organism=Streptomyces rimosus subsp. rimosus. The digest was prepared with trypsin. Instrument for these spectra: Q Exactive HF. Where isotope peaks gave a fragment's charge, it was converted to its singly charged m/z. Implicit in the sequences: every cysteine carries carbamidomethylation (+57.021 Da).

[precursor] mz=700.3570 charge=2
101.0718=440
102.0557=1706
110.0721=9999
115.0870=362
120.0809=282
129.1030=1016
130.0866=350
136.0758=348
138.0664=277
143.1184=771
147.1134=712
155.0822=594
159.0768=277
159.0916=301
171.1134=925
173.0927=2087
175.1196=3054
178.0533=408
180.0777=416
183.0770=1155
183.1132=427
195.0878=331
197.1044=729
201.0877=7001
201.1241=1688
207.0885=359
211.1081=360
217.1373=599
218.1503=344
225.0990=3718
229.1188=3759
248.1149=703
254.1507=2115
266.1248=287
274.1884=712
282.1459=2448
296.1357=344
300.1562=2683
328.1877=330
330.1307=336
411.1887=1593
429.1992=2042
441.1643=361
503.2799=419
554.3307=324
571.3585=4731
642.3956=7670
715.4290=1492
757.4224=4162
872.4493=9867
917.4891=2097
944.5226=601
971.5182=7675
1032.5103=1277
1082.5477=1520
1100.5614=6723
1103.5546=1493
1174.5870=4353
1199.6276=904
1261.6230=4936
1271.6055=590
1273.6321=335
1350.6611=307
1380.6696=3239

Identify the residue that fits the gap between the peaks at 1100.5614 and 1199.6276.
The distance between the peaks is 99.0662, which fits the residue mass of valine (V), 99.0684.

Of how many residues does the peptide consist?
The peptide is 13 residues long.

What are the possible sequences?
EAVEVDDAPTVVR
Confidence: 99%

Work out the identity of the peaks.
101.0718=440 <?>
102.0557=1706 <a1>
110.0721=9999 <?>
115.0870=362 <?>
120.0809=282 <?>
129.1030=1016 <?>
130.0866=350 <?>
136.0758=348 <?>
138.0664=277 <?>
143.1184=771 <internal-AV-CO>
147.1134=712 <?>
155.0822=594 <?>
159.0768=277 <?>
159.0916=301 <?>
171.1134=925 <internal-AV>
173.0927=2087 <a2>
175.1196=3054 <y1>
178.0533=408 <?>
180.0777=416 <?>
183.0770=1155 <b2-H2O>
183.1132=427 <internal-TV-H2O>
195.0878=331 <?>
197.1044=729 <?>
201.0877=7001 <b2>
201.1241=1688 <internal-TV>
207.0885=359 <?>
211.1081=360 <internal-VE-H2O>
217.1373=599 <?>
218.1503=344 <?>
225.0990=3718 <?>
229.1188=3759 <internal-VE>
248.1149=703 <?>
254.1507=2115 <?>
266.1248=287 <?>
274.1884=712 <y2>
282.1459=2448 <b3-H2O>
296.1357=344 <?>
300.1562=2683 <b3>
328.1877=330 <internal-VEV>
330.1307=336 <internal-VDD>
411.1887=1593 <b4-H2O>
429.1992=2042 <b4>
441.1643=361 <?>
503.2799=419 <?>
554.3307=324 <y5-NH3>
571.3585=4731 <y5>
642.3956=7670 <y6>
715.4290=1492 <?>
757.4224=4162 <y7>
872.4493=9867 <y8>
917.4891=2097 <?>
944.5226=601 <?>
971.5182=7675 <y9>
1032.5103=1277 <?>
1082.5477=1520 <y10-H2O>
1100.5614=6723 <y10>
1103.5546=1493 <?>
1174.5870=4353 <?>
1199.6276=904 <y11>
1261.6230=4936 <?>
1271.6055=590 <?>
1273.6321=335 <?>
1350.6611=307 <?>
1380.6696=3239 <?>

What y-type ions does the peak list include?
y1, y2, y5, y6, y7, y8, y9, y10 and y11.

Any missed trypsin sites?
No missed sites.

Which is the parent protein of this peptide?
1-deoxy-D-xylulose-5-phosphate synthase (dxs2, A0ABY3YX40), residues 459 to 471.

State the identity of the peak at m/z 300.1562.
Identity of m/z 300.1562: b3 - the first 3 residues (EAV), charge 1+.